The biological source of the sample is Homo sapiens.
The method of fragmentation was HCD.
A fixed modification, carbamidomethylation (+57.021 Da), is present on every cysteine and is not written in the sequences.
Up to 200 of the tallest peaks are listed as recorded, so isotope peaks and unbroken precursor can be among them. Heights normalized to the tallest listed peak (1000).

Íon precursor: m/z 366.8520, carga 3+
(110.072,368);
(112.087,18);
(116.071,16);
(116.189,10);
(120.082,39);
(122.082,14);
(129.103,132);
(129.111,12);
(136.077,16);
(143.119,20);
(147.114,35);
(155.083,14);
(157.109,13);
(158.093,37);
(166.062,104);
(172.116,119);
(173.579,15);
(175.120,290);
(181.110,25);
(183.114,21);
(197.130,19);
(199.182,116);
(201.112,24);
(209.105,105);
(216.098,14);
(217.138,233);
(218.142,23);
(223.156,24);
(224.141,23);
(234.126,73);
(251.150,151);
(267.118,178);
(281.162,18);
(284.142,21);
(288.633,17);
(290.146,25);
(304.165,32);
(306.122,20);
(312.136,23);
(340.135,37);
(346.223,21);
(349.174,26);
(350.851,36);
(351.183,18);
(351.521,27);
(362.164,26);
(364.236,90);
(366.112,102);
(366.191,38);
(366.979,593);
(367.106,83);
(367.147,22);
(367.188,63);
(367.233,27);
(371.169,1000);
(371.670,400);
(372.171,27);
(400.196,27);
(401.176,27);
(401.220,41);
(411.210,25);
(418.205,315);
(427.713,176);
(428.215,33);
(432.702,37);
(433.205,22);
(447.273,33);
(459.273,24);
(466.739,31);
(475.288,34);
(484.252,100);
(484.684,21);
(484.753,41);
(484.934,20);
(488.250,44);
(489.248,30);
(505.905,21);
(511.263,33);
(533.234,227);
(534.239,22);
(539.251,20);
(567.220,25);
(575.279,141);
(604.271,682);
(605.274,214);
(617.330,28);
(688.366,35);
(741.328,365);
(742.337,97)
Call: MLIHADQDR
P(correct): 99%
Also possible: -
Mods: none | Calculated mass: 1097.5288 Da | Precursor mass error: +4.9 ppm | Share of listed intensity explained: 66% | Bond coverage: 8 of 8 | Protein: Coatomer subunit beta (COPB1, P53618) | Species: Homo sapiens | Neutral mass: 1097.534 Da
Fragment ions: [(110.072, "imm(H)"), (112.087, "imm(R-NH3)"), (157.109, "y1-H2O"), (158.093, "y1-NH3"), (175.120, "y1"), (181.110, "internal HA-CO"), (209.105, "internal HA"), (217.138, "a2"), (218.142, "a2 iso1"), (223.156, "internal IH-CO"), (251.150, "internal IH"), (267.118, "y4^2"), (290.146, "y2"), (362.164, "y6-H2O^2"), (364.236, "internal LIH"), (371.169, "y6^2"), (371.670, "y6^2 iso1"), (372.171, "y6^2 iso2"), (400.196, "y3-H2O"), (401.176, "y3-NH3"), (418.205, "y3"), (427.713, "y7^2"), (428.215, "y7^2 iso1"), (484.252, "y8^2"), (484.753, "y8^2 iso1"), (533.234, "y4"), (534.239, "y4 iso1"), (604.271, "y5"), (605.274, "y5 iso1"), (741.328, "y6"), (742.337, "y6 iso1")]